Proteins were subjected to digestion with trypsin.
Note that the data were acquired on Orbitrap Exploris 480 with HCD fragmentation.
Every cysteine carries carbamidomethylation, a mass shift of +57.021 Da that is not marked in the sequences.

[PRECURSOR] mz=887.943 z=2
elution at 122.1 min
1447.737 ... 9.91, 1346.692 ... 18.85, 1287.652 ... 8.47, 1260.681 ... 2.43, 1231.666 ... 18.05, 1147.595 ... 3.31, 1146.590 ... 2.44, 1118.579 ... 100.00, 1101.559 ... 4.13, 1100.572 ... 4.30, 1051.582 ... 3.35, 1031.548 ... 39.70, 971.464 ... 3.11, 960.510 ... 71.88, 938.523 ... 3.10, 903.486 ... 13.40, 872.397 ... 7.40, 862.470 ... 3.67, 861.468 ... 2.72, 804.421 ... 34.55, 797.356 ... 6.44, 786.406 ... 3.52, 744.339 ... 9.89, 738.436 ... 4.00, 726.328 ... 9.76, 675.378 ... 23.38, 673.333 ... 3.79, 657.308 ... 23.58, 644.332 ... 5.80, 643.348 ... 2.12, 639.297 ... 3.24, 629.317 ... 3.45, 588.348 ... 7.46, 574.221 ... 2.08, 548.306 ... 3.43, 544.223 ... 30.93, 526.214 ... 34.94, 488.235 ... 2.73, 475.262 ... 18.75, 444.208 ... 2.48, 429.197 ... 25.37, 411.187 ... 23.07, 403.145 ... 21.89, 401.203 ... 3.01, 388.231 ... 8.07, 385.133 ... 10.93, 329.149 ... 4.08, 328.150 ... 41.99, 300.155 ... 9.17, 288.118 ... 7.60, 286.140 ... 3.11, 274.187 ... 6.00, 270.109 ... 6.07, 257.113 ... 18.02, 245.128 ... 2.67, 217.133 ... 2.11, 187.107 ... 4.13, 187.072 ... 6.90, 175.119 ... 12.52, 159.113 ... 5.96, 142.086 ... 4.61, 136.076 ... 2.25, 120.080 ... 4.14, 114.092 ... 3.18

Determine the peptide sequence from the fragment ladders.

The precursor has m/z 887.943 and charge 2+, which gives a neutral mass of 1773.871 Da.

Reading from the C-terminal end, the y series starts at water plus a proton (19.018):
y1 175.119: +156.101 = R
y2 274.187: +99.068 = V
y3 388.231: +114.044 = N
y4 475.262: +87.031 = S
y5 588.348: +113.086 = L/I
y6 675.378: +87.030 = S
y7 804.421: +129.043 = E
y8 903.486: +99.065 = V
y9 960.510: +57.024 = G
y10 1031.548: +71.038 = A
y11 1118.579: +87.031 = S
y12 1231.666: +113.087 = L/I
y13 1346.692: +115.026 = D
y14 1447.737: +101.045 = T
Final y -> MH+: 327.14 = a gap (residues unknown)

With a proton (1.007) as the starting point, the b ladder from the N-terminus reads:
b1 142.086: +141.079 = V with the terminal +42.01
b2 257.113: +115.027 = D
b3 328.150: +71.037 = A
b4 429.197: +101.047 = T
b5 544.223: +115.026 = D
b6 657.308: +113.085 = L/I
b7 744.339: +87.031 = S
b? 872.397: +128.058 = a gap consistent with Q, or A + G
b? 971.464: +99.067 = V

The peptide (ac)-VDATDISAGVESLSNVR is the match, with a theoretical mass of 1773.874 Da. Telling L from I takes more than these masses.

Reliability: 99%
What each peak is: {"a1": 114.092, "b1": 142.086, "y1": 175.119, "internal DA": 187.072, "b2": 257.113, "internal DAT-H2O": 270.109, "y2": 274.187, "internal GVE": 286.140, "internal DAT": 288.118, "a3": 300.155, "b3": 328.150, "y3": 388.231, "a4": 401.203, "internal DATD": 403.145, "b4-H2O": 411.187, "b4": 429.197, "y4": 475.262, "b5-H2O": 526.214, "b5": 544.223, "y5": 588.348, "a6": 629.317, "b6-H2O": 639.297, "b6": 657.308, "y6": 675.378, "b7-H2O": 726.328, "b7": 744.339, "y7-H2O": 786.406, "y7": 804.421, "b9": 872.397, "y8": 903.486, "y9": 960.510, "b10": 971.464, "y10": 1031.548, "y11-H2O": 1100.572, "y11-NH3": 1101.559, "y11": 1118.579, "y12": 1231.666, "y13": 1346.692, "y14": 1447.737}